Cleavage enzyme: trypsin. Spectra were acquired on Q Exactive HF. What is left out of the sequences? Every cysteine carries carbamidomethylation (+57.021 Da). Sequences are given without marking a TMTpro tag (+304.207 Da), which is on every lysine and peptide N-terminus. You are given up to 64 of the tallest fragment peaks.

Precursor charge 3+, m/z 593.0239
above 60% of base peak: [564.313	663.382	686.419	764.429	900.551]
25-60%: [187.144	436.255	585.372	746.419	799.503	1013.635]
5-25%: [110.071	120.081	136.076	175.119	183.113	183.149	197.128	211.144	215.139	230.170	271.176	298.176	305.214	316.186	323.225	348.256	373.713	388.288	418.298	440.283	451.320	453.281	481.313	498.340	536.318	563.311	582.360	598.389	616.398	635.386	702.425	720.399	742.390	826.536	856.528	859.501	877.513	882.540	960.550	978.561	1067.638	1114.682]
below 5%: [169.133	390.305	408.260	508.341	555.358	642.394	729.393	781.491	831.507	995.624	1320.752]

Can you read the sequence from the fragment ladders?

The precursor at m/z 593.0239, charge 3+, has a neutral mass of 1776.050 Da.

The y ions, taken from the C-terminus, build up from water plus a proton (19.018):
y1 175.119: +156.101 = R
y? 498.340: +323.221 = residues left unassigned
y? 585.372: +87.032 = S
y? 686.419: +101.047 = T
y? 799.503: +113.084 = L/I
y? 900.551: +101.048 = T
y? 1013.635: +113.084 = L/I
y? 1114.682: +101.047 = T
Last y -> MH+ (whole peptide): 662.38 = residues left unassigned

Here is the b series, read from the N-terminus and starting from a proton (1.007):
b1 436.255: +435.248 = M with the terminal +304.21
b2 564.313: +128.058 = Q
b3 663.382: +99.069 = V
b4 764.429: +101.047 = T
b5 877.513: +113.084 = L/I
b6 978.561: +101.048 = T

Result: MQVTLTLTS[gap 323.221]R, incomplete where a mass is shown. Each L may be isoleucine.

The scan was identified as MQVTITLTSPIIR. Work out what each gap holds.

PII weighs 323.221, for the gap of 323.221.
The peptide's calculated mass is 1776.050 Da.

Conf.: 0.99
Labelled peaks:
175.12  y(1)
183.15  int(PI-CO)
187.14  int(TI-CO)
197.13  int(TI-H2O)
211.14  int(PI)
215.14  int(TI)
271.18  y(2)-NH3
298.18  int(SPI)
305.21  tag ion
316.19  int(TIT)
408.26  a(1)
436.26  b(1)
481.31  y(4)-NH3
498.34  y(4)
536.32  a(2)
564.31  b(2)
585.37  y(5)
635.39  a(3)
663.38  b(3)
686.42  y(6)
746.42  b(4)-H2O
764.43  b(4)
781.49  y(7)-H2O
799.50  y(7)
859.50  b(5)-H2O
877.51  b(5)
882.54  y(8)-H2O
900.55  y(8)
960.55  b(6)-H2O
978.56  b(6)
995.62  y(9)-H2O
1013.64  y(9)
1114.68  y(10)